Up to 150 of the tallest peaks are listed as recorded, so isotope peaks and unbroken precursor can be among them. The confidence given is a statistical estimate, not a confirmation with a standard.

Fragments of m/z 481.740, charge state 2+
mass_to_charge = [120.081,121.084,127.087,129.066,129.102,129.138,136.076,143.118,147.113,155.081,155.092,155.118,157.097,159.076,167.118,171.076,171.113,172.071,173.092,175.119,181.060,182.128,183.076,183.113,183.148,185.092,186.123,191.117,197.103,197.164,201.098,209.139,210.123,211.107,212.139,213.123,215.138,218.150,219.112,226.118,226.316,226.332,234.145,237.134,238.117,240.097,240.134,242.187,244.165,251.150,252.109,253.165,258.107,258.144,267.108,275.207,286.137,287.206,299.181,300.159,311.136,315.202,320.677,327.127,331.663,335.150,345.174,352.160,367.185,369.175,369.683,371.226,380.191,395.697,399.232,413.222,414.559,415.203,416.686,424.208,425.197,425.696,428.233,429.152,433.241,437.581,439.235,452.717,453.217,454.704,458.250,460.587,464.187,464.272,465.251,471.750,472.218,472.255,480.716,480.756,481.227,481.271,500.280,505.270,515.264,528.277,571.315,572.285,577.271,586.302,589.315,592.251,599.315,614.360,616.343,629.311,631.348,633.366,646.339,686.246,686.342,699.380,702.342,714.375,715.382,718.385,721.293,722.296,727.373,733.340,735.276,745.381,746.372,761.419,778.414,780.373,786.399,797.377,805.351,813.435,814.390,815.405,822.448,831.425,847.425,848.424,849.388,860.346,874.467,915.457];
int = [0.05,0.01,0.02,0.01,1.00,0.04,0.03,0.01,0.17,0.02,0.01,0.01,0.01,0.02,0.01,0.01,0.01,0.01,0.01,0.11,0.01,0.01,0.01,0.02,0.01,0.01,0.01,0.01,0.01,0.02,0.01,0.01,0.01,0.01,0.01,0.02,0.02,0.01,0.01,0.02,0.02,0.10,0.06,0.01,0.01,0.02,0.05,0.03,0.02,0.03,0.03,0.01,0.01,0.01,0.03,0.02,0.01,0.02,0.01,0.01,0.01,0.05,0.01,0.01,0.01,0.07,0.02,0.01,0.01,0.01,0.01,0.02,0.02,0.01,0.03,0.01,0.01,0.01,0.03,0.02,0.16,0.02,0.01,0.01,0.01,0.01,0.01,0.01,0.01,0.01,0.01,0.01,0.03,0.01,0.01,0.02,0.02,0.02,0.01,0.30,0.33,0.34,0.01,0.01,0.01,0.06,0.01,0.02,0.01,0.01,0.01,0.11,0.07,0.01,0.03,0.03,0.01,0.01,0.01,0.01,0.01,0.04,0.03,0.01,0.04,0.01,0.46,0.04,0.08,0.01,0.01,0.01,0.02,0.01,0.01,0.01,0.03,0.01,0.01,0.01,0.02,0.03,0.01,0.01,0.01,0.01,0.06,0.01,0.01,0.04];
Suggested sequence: LKEQEC[Carbamidomethyl]R
Probability: 99%
Matched intensity: 21%
Bond coverage: 6 of 6
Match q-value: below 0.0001
Protein match: ATPase H+ transporting V0 subunit D1 (Atp6v0d1, F7FFW7)
Location: 383-389
Organism: Rattus norvegicus
Order not shown by the fragments: none
Fragment annotation: y1 at 175.119; b2 at 242.187; y2 at 335.150; b3 at 371.226; y6-NH3(2+) at 416.686; y6(2+) at 425.197; y6(2+) iso1 at 425.696; y3 at 464.187; y4 at 592.251; y5 at 721.293; y5 iso1 at 722.296; y6 at 849.388

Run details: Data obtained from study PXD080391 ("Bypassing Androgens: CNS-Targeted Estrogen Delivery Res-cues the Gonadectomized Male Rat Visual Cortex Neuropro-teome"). The sample derives from Rattus norvegicus. Sample details: strain: Brown Norway; material: visual cortex; treatment: orchiectomy. Proteolysis: trypsin. Which instrument? Orbitrap Exploris 480.